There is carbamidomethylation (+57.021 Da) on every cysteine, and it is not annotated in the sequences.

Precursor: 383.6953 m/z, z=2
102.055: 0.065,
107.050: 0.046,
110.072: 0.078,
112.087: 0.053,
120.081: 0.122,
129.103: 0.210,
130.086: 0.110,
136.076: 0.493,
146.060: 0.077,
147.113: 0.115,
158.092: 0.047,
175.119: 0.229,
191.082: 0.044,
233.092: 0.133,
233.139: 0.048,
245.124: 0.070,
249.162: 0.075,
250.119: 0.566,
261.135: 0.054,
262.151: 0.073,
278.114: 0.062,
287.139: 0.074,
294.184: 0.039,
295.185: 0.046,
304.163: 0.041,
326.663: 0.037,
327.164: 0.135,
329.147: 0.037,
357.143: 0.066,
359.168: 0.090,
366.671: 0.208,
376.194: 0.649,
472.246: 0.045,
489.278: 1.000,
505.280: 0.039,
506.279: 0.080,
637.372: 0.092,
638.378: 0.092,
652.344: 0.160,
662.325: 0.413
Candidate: YNLGGSR [highly likely, 90%]
Modified residues: none
Elemental formula: C32H51N11O11
Theoretical neutral mass: 765.3770 Da
Mass error: -1.2 ppm
Specificity: one end was not made by the enzyme
Order not fixed by the main ion series: Y1-N2
Fragment assignments:
489.278  y5
376.194  y4
250.119  a2
136.076  imm Y
175.119  y1
359.168  y4-NH3
262.151  y2
245.124  y2-NH3
278.114  b2
112.087  imm R-NH3
158.092  y1-NH3

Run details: The sample derives from Saccharomyces cerevisiae. Experimental condition: material: mitochondria. The digest was prepared with trypsin. Data were collected on Orbitrap Exploris 480.